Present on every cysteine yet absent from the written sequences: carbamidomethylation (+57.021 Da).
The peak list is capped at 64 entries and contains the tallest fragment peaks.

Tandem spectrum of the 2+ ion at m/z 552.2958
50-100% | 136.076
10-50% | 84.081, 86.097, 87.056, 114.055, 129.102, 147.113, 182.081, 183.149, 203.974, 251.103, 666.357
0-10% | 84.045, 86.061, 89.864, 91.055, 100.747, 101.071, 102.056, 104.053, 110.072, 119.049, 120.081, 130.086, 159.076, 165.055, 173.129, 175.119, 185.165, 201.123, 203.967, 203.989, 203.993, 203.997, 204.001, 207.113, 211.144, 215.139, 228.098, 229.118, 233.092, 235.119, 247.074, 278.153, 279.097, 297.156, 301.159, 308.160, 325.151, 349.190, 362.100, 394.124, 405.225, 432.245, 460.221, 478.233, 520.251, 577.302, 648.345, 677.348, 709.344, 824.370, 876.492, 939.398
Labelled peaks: 84.08 Imm-K-NH3 | 86.06 a1 | 86.10 Imm-L/I | 87.06 Imm-N | 110.07 Imm-H | 114.06 b1 | 129.10 y1-H2O | 130.09 y1-NH3 | 147.11 y1 | 228.10 b2 | 297.16 a3 | 325.15 b3 | 405.23 LPHG internal | 432.25 y4 | 520.25 PHGLD internal | 648.35 y6-H2O | 666.36 y6 | 876.49 y8
Candidate sequences:
1) (ac)-ANPLPHGLDK, probability 99%
Elemental formula: C49H78N14O15
Precursor mass error: -0.1 ppm
Neutral mass: 1102.577 Da
Order not shown by the fragments: P5-H6, G7-D9
Looks chimeric with: YDDMVEAMK, 2+, precursor 551.23. Ions: 278.15 y2 | 279.10 b2 | 349.19 y3 | 394.12 b3 | 478.23 y4 | 577.30 y5

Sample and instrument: Protease: trypsin. Instrument = Q Exactive.